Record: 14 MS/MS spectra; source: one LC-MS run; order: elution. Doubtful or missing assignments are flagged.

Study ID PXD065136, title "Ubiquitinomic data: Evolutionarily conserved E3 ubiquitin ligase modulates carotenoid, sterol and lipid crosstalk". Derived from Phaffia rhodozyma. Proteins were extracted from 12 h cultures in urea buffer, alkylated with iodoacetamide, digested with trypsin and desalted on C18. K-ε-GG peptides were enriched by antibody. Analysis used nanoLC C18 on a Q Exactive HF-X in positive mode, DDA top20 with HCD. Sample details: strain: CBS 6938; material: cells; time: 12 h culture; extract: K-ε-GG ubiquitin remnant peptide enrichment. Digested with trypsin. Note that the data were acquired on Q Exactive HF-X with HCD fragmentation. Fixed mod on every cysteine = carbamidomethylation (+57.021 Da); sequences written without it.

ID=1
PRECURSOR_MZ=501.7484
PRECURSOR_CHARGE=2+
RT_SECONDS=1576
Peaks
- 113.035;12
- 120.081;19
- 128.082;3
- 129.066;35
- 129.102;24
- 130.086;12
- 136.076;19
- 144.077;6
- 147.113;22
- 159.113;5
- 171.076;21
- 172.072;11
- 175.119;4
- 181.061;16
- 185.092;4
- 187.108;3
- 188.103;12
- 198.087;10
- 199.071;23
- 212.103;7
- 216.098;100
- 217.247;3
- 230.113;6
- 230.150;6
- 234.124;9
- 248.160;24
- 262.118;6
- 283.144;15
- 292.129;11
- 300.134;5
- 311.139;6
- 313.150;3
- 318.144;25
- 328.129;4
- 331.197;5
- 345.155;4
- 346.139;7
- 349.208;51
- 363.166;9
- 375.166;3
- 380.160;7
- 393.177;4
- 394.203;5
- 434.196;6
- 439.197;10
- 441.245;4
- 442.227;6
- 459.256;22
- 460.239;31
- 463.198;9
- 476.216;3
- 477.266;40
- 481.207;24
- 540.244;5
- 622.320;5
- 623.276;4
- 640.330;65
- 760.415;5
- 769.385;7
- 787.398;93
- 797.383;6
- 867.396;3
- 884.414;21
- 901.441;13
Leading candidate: TNFYQTTK, very high, 99%
Assignments:
- y(1), 147.113
- y(2), 248.160
- y(3), 349.208
- y(4), 477.266
- y(5), 640.330
- y(6), 787.398
- y(6) 2+, 394.203
- y(7), 901.441
- b(2), 216.098
- b(3), 363.166
- y(1)-H2O, 129.102
- y(1)-NH3, 130.086
- y(2)-H2O, 230.150
- y(3)-H2O, 331.197
- y(4)-H2O, 459.256
- y(4)-NH3, 460.239
- y(5)-H2O, 622.320
- y(6)-H2O, 769.385
- y(7)-NH3, 884.414
- b(2)-H2O, 198.087
- b(2)-NH3, 199.071
- b(3)-H2O, 345.155
- b(3)-NH3, 346.139
- a(2), 188.103
- int(QT-H2O), 212.103
- int(QT), 230.113
- int(NF-CO), 234.124
- int(NF), 262.118
- int(FY-CO), 283.144
- int(YQ), 292.129
- int(FY), 311.139
- int(YQT-H2O), 375.166
- int(YQT), 393.177
- int(FYQ), 439.197
- int(FYQT), 540.244
- imm F, 120.081
- imm Y, 136.076

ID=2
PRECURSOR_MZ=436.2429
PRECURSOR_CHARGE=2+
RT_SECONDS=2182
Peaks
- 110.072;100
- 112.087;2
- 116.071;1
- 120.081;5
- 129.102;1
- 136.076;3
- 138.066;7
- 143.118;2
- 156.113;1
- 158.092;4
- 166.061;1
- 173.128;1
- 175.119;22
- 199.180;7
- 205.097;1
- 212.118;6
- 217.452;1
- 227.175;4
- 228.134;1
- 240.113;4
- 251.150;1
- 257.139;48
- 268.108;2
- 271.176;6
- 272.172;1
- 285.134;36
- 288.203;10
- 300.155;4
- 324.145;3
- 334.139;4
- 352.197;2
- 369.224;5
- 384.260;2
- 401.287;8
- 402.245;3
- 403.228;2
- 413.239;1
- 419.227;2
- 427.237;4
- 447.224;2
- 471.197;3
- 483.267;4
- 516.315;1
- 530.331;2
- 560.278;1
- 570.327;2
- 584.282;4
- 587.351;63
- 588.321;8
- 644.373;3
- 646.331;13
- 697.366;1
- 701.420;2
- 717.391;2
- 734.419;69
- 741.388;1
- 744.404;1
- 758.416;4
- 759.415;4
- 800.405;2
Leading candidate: HFGEILR, very high, 99%
Assignments:
- y(1), 175.119
- y(2), 288.203
- y(3), 401.287
- y(4), 530.331
- y(5), 587.351
- y(6), 734.419
- b(2), 285.134
- b(4), 471.197
- b(5), 584.282
- b(6), 697.366
- y(1)-NH3, 158.092
- y(2)-NH3, 271.176
- y(3)-NH3, 384.260
- y(5)-NH3, 570.327
- y(6)-NH3, 717.391
- b(3)-H2O, 324.145
- a(2), 257.139
- p-H2O 2+, 427.237
- int(IL-CO), 199.180
- int(FG), 205.097
- int(IL), 227.175
- int(GEI), 300.155
- int(FGE), 334.139
- int(GEIL), 413.239
- int(FGEI), 447.224
- imm H, 110.072
- imm R-NH3, 112.087
- imm F, 120.081

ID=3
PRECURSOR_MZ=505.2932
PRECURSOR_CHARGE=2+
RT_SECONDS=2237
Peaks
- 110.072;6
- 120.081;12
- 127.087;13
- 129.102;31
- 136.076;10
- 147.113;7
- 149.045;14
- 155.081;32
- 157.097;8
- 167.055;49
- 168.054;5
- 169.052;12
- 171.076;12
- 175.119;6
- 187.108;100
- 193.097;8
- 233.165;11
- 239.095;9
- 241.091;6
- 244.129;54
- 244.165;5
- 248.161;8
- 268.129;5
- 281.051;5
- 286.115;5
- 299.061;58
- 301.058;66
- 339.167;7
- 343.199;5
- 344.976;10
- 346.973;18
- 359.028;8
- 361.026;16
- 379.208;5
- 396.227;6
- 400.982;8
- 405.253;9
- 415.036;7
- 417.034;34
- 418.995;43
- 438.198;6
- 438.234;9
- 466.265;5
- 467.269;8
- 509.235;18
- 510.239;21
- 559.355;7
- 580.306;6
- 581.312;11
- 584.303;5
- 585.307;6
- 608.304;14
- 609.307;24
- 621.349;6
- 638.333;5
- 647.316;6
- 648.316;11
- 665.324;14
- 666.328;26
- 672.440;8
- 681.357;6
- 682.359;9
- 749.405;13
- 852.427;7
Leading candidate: AEHLISIAR, high, 90%
Assignments:
- y(1), 175.119
- y(5), 559.355
- y(6), 672.440
- y(7) 2+, 405.253
- imm H, 110.072

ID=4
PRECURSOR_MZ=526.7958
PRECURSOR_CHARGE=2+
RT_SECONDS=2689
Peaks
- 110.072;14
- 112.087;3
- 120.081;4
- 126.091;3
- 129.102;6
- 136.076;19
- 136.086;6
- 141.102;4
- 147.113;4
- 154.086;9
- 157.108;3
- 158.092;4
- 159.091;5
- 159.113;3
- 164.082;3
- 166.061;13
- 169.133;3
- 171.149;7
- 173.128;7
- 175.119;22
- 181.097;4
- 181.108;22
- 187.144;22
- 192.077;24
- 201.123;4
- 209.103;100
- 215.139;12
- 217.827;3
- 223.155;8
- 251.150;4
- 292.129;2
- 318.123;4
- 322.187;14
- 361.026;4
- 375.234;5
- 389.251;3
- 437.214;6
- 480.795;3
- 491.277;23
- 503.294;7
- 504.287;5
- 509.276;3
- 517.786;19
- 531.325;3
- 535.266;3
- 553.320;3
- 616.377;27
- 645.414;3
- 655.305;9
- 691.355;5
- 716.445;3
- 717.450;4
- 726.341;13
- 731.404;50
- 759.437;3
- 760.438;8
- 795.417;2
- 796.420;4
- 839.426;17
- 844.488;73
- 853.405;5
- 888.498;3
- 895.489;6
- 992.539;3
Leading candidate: AHIDIQSLR, very high, 99%
Assignments:
- y(1), 175.119
- y(3), 375.234
- y(4), 503.294
- y(5), 616.377
- y(6), 731.404
- y(7), 844.488
- y(8) 2+, 491.277
- b(2), 209.103
- b(3), 322.187
- b(4), 437.214
- y(1)-H2O, 157.108
- y(1)-NH3, 158.092
- a(2), 181.108
- p-H2O 2+, 517.786
- int(SL-CO), 173.128
- int(SL), 201.123
- int(HI-CO), 223.155
- int(HI), 251.150
- imm H, 110.072
- imm R-NH3, 112.087

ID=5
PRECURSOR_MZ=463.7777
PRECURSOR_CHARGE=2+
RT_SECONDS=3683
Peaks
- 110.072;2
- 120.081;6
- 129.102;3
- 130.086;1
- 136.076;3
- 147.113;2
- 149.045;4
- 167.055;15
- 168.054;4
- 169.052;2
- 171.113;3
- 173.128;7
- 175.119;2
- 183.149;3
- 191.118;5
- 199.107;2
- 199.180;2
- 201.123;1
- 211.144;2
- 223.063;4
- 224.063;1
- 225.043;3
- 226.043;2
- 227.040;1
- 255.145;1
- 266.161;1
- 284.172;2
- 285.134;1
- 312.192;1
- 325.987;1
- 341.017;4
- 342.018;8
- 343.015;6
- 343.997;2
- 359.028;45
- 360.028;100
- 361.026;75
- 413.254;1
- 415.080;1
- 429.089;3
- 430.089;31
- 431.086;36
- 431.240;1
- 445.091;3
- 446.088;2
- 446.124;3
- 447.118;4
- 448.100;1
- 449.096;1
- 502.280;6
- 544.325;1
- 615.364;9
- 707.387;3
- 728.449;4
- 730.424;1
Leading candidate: TPIIVMPR, high, 90%
Assignments:
- y(1), 175.119
- y(4), 502.280
- y(5), 615.364
- y(6), 728.449
- y(7) 2+, 413.254
- b(2), 199.107
- b(3), 312.192
- y(2)-NH3, 255.145
- a(2), 171.113

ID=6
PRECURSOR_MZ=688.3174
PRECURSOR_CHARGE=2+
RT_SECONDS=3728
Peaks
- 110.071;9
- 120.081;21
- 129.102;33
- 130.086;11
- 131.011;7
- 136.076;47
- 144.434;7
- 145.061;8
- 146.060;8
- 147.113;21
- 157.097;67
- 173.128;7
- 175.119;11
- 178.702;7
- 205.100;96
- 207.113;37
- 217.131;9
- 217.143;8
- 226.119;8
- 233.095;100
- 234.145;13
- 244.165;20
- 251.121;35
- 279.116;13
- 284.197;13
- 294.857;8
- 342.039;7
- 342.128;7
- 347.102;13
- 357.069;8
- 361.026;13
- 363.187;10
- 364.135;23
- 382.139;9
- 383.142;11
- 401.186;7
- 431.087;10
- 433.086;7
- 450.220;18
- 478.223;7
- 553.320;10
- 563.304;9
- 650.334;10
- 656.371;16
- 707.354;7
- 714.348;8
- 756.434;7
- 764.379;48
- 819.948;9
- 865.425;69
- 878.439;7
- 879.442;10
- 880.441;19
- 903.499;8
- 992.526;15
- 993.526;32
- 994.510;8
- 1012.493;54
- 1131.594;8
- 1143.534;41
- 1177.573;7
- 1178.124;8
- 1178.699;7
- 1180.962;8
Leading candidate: TMMFTGGSLSESK, very high, 99%
Assignments:
- y(1), 147.113
- y(2), 234.145
- y(3), 363.187
- y(4), 450.220
- y(5), 563.304
- y(6), 650.334
- y(7), 707.354
- y(8), 764.379
- y(9), 865.425
- y(10), 1012.493
- y(11), 1143.534
- b(2), 233.095
- b(3), 364.135
- y(1)-H2O, 129.102
- y(1)-NH3, 130.086
- a(2), 205.100
- int(GS), 145.061
- int(MF-CO), 251.121
- int(MF), 279.116
- imm F, 120.081

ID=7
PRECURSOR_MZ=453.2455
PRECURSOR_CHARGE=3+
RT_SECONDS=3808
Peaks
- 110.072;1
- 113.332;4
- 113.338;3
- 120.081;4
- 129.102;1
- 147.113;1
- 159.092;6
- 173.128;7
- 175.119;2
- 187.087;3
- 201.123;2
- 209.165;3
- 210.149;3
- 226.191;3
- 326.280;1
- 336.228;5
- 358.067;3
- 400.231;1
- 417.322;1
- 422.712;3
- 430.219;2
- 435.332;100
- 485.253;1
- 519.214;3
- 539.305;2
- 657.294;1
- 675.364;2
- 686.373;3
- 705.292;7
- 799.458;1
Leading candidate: QESTLIFNHLR, high, 90%
Assignments:
- y(1), 175.119
- y(4), 539.305
- y(5), 686.373
- y(6), 799.458
- y(6) 2+, 400.231
- imm H, 110.072
- imm F, 120.081

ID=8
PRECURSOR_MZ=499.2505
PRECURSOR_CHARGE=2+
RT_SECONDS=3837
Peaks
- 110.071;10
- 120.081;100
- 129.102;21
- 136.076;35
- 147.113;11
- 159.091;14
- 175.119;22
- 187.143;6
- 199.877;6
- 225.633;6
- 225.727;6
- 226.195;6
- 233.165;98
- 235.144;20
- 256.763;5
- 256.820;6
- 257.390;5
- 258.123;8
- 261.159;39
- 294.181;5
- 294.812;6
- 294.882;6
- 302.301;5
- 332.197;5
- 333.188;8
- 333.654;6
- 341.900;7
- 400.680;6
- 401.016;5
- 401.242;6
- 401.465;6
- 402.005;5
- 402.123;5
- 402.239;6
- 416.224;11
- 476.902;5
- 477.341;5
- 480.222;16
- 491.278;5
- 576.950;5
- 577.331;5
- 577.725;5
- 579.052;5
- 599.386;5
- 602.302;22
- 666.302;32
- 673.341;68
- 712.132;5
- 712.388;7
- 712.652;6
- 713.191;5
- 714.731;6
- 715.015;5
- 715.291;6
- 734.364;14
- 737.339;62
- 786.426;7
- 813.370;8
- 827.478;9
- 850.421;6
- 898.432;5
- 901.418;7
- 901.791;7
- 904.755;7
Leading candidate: FLAWM(ox)TGR, very high, 99%
Assignments:
- y(1), 175.119
- y(3), 333.188
- y(4), 480.222
- y(5), 666.302
- y(5) 2+, 333.654
- y(6), 737.339
- y(7), 850.421
- b(2), 261.159
- b(3), 332.197
- y(4)-CH4SO, 416.224
- y(5)-CH4SO, 602.302
- y(6)-CH4SO, 673.341
- y(7)-CH4SO, 786.426
- a(2), 233.165
- int(AW), 258.123
- imm F, 120.081
- imm W, 159.091

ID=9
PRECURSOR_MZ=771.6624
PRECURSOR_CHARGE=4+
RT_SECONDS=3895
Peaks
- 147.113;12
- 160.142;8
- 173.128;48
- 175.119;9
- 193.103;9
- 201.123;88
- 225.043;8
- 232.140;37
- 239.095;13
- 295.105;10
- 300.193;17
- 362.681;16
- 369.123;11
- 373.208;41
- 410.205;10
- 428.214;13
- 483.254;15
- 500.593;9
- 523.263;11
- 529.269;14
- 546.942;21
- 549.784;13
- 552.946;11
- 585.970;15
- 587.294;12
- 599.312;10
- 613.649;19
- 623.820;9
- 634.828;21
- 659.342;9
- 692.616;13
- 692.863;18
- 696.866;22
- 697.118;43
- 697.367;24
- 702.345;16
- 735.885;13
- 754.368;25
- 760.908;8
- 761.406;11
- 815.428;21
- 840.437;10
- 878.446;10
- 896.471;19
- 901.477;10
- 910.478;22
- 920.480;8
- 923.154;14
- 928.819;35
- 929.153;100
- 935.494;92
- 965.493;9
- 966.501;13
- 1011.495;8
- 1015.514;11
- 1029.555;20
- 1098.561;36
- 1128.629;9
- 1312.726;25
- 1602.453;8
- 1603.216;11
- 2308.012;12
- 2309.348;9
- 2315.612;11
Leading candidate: SLVPPAPSHHIQPTTPHSAVTLLNSQPEK, high, 90%
Assignments:
- y(1), 147.113
- y(3), 373.208
- y(6), 702.345
- y(7), 815.428
- y(9), 1029.555
- y(10), 1128.629
- y(14) 2+, 760.908
- y(17) 2+, 910.478
- y(23) 3+, 840.437
- y(25) 3+, 896.471
- y(26) 3+, 928.819
- y(26) 4+, 696.866
- b(2), 201.123
- b(3), 300.193
- y(4)-H2O, 483.254
- y(17)-H2O 2+, 901.477
- a(2), 173.128
- int(QPTT), 428.214
- int(PPAPSH), 587.294
- y(26) 4+ isotope, 697.118
- y(26) 4+ 2nd isotope, 697.367
- y(14) 2+ isotope, 761.406
- y(26) 3+ isotope, 929.153

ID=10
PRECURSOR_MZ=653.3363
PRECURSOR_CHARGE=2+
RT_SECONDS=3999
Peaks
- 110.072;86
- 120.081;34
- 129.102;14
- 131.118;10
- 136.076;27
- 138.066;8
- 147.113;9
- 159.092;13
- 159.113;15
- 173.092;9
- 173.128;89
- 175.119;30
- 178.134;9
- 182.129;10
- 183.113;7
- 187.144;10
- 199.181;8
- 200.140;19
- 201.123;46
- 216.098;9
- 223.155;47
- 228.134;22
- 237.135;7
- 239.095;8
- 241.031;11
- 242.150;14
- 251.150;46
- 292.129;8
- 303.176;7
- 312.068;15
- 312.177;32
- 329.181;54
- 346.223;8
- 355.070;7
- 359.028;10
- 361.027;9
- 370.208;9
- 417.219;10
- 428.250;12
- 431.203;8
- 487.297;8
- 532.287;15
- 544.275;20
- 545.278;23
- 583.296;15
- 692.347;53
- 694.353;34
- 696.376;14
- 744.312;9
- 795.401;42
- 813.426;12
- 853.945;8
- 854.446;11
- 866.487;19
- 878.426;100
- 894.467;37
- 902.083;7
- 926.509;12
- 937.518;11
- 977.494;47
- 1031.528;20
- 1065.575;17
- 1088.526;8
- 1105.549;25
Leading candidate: TVQVWFQNQR, very high, 99%
Assignments:
- y(1), 175.119
- y(2), 303.176
- y(3), 417.219
- y(4), 545.278
- y(5), 692.347
- y(6), 878.426
- y(7), 977.494
- y(8), 1105.549
- b(2), 201.123
- b(3), 329.181
- b(4), 428.250
- y(6)-NH3 2+, 431.203
- y(8)-NH3, 1088.526
- b(2)-H2O, 183.113
- a(2), 173.128
- int(VQ-CO), 200.140
- int(VQ), 228.134
- imm F, 120.081
- imm W, 159.092

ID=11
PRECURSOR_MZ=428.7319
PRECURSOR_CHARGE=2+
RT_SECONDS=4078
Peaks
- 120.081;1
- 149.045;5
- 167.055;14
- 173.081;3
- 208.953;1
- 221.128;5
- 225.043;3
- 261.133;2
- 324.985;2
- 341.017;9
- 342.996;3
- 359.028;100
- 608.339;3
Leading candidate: TFGFSGLK, low, 60%
Assignments:
- y(6), 608.339
- a(2), 221.128
- imm F, 120.081

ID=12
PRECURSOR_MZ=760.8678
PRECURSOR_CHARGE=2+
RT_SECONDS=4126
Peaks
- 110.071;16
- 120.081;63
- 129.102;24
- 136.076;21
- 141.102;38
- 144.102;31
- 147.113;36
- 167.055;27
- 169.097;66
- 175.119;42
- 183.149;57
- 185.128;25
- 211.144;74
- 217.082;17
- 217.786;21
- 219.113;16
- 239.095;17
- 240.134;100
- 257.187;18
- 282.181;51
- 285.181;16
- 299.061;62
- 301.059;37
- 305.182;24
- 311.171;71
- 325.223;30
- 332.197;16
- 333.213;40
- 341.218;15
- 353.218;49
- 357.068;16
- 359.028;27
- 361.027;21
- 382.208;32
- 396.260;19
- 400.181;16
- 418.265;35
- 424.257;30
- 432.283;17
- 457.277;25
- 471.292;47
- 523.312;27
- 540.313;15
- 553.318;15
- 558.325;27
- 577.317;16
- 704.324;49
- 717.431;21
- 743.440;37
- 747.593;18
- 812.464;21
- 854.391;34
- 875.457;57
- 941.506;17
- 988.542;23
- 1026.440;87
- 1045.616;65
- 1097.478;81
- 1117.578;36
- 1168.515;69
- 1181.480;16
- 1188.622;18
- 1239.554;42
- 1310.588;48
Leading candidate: LPAAAAGDMCMVSVK, very high, 99%
Assignments:
- y(1), 147.113
- y(3), 333.213
- y(4), 432.283
- y(7), 854.391
- y(9), 1026.440
- y(10), 1097.478
- y(11), 1168.515
- y(12), 1239.554
- y(13), 1310.588
- y(14) 2+, 704.324
- b(2), 211.144
- b(3), 282.181
- b(4), 353.218
- b(5), 424.257
- y(1)-H2O, 129.102
- a(2), 183.149
- a(4), 325.223
- a(5), 396.260
- int(PAA), 240.134
- int(PAAA), 311.171
- int(PAAAA), 382.208

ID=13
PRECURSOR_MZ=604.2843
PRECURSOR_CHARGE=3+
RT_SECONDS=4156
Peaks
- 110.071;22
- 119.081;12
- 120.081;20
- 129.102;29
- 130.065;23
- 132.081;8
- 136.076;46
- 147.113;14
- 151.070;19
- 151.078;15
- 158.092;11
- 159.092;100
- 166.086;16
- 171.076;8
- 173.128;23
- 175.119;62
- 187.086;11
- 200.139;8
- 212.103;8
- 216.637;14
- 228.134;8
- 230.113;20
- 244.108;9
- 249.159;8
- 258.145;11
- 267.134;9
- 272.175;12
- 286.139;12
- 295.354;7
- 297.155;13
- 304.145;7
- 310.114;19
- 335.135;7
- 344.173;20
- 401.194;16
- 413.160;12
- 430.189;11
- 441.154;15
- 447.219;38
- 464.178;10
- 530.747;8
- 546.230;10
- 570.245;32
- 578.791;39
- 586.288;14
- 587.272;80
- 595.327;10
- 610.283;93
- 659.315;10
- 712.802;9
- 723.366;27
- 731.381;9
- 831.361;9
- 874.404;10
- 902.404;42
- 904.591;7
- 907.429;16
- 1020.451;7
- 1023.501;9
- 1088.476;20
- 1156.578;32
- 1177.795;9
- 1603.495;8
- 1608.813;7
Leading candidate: SGYTHIDGAWIYGNEK, very high, 99%
Assignments:
- y(1), 147.113
- y(4), 447.219
- y(5), 610.283
- y(6), 723.366
- b(5), 546.230
- b(6), 659.315
- b(8), 831.361
- b(9), 902.404
- b(10), 1088.476
- y(1)-H2O, 129.102
- y(2)-H2O, 258.145
- y(4)-NH3, 430.189
- a(9), 874.404
- int(IDG), 286.139
- int(YGN), 335.135
- int(YGNE), 464.178
- imm H, 110.071
- imm Y, 136.076
- imm W, 159.092

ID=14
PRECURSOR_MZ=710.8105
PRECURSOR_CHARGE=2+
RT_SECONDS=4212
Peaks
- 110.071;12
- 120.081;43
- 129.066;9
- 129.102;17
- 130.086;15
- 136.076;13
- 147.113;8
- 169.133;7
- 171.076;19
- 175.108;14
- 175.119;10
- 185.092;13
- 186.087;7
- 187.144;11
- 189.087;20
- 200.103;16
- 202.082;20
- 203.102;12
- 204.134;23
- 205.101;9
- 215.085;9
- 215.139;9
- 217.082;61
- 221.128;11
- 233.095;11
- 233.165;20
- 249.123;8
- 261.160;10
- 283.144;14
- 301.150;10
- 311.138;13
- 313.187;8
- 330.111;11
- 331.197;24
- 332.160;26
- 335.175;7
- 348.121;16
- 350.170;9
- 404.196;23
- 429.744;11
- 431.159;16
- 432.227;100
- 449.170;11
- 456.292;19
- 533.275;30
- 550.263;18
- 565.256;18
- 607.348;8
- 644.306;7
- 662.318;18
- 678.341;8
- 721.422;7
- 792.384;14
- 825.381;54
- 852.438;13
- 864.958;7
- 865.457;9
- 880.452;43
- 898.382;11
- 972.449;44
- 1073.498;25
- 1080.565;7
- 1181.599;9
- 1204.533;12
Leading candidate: TDMTFYETPMGK, very high, 99%
Assignments:
- y(1), 147.113
- y(2), 204.134
- y(3), 335.175
- y(4), 432.227
- y(5), 533.275
- y(6), 662.318
- y(7), 825.381
- y(8), 972.449
- y(9), 1073.498
- y(10), 1204.533
- b(2), 217.082
- b(3), 348.121
- b(4), 449.170
- y(1)-H2O, 129.102
- y(1)-NH3, 130.086
- y(6)-H2O, 644.306
- b(3)-H2O, 330.111
- b(4)-H2O, 431.159
- a(2), 189.087
- int(MT-CO), 205.101
- int(MT-H2O), 215.085
- int(TF-CO), 221.128
- int(MT), 233.095
- int(TF), 249.123
- int(FY-CO), 283.144
- int(FY), 311.138
- imm F, 120.081
- imm Y, 136.076